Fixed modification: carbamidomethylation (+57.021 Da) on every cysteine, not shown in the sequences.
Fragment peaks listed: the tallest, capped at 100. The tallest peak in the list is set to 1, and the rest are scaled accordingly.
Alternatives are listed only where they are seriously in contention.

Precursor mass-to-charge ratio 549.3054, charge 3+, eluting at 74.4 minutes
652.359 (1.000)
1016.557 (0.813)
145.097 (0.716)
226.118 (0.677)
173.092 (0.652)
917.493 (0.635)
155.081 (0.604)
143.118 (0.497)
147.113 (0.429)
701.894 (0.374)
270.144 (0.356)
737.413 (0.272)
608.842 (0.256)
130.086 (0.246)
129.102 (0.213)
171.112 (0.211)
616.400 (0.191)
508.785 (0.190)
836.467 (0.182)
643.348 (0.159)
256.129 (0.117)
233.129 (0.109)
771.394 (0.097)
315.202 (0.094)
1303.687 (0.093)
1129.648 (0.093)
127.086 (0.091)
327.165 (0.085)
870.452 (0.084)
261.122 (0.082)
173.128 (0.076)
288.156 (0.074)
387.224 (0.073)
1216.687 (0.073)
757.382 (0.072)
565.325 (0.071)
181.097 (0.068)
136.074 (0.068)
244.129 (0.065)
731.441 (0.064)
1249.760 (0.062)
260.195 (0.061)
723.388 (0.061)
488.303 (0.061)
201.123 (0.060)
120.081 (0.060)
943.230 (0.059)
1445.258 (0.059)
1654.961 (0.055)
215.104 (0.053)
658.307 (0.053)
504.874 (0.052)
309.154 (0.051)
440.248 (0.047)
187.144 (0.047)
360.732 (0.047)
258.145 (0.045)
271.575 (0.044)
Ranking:
  ATAVSSIVDADKDLIK, probability 0.99
Modified residues: none; Molecular formula: C71H124N18O26; Calculated monoisotopic mass: 1644.8934 Da; Intensity explained: 83%; Backbone bonds with an ion: 12 of 15; Protein match: Peptidoglycan DL-endopeptidase CwlO (cwlO, P40767); Taxon: Bacillus subtilis; Measured neutral mass: 1644.894 Da; Order taken from the database: A1-T2, D9-D11
Peak annotations: y(1)-H2O at 129.102, y(1)-NH3 at 130.086, int. AV-CO at 143.118, a(2) at 145.097, y(1) at 147.113, b(2)-H2O at 155.081, int. AV at 171.112, b(2) at 173.092, int. SI-CO at 173.128, y(3)^2 at 187.144, int. SI at 201.123, int. VD at 215.104, b(3)-H2O at 226.118, b(3) at 244.129, int. AVS at 258.145, y(2) at 260.195, int. SSI-H2O at 270.144, int. SSI at 288.156, int. VSSI at 387.224, y(4) at 488.303, y(9)^2 at 508.785, y(10)^2 at 565.325, y(11)^2 at 608.842, y(5) at 616.400, y(12)-H2O^2 at 643.348, y(12)^2 at 652.359, y(13)^2 at 701.894, y(14)^2 at 737.413, y(8) at 917.493, y(9) at 1016.557, y(10) at 1129.648, y(11) at 1216.687

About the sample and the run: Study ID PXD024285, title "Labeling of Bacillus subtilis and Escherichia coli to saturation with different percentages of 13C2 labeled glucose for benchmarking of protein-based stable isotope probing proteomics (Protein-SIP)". The study covers Escherichia coli and Bacillus subtilis subsp. subtilis 6051-HGW. Sample details: strain: ATCC 6051; material: cells; medium: Bacillus minimal medium with glucose; treatment: glucose-2-13C labeling; dose: 0% 13C2 glucose (natural abundance). Protein digestion was performed with trypsin. Instrument: Q Exactive Plus; fragmentation: HCD.